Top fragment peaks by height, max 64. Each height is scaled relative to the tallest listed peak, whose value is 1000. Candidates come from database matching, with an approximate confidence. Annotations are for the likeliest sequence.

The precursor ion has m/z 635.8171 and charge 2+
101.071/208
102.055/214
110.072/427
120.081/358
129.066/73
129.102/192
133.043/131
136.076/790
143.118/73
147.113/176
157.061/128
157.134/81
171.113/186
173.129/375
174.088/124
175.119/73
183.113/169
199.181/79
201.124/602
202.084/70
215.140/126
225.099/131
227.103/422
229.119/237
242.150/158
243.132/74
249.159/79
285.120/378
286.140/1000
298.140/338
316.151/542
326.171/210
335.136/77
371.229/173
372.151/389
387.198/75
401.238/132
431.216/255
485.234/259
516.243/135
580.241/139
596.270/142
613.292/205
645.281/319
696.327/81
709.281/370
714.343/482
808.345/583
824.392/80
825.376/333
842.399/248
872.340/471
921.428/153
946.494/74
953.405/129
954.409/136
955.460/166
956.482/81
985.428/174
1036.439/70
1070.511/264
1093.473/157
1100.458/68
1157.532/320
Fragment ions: immonium Q 101.071; immonium E 102.055; immonium H 110.072; a2 173.129; b2-H2O 183.113; b2 201.124; y2 285.120; b3-H2O 298.140; b3 316.151; y3 372.151; y4 485.234; y5-NH3 596.270; y5 613.292; y6-H2O 696.327; y6 714.343; y7-H2O 824.392; y7-NH3 825.376; y7 842.399; y9 1070.511; y10 1157.532
Peptide call: LSDLQTQLSHE
Probability: 0.99
Elemental formula: C53H87N15O21
Calculated mass: 1269.6201 Da
Error: -0.4 ppm
Intensity explained: 40%
From protein: DNA-directed RNA polymerase II subunit RPB3 (POLR2C, P19387)
Position in protein: 256-266
Residues whose order the peaks leave open: H10-E11

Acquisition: Sample source (organism): Homo sapiens. Recorded for this sample: material: cultured cells; method: SILAC triplex (light, medium, heavy), Q Exactive HCD DDA; mixed cell types: embryonic stem cells, embryonic stem cell-derived MSC, bone marrow-derived MSC; extract: chromatin-bound protein fraction; fraction: 1. Precursors were fragmented using HCD.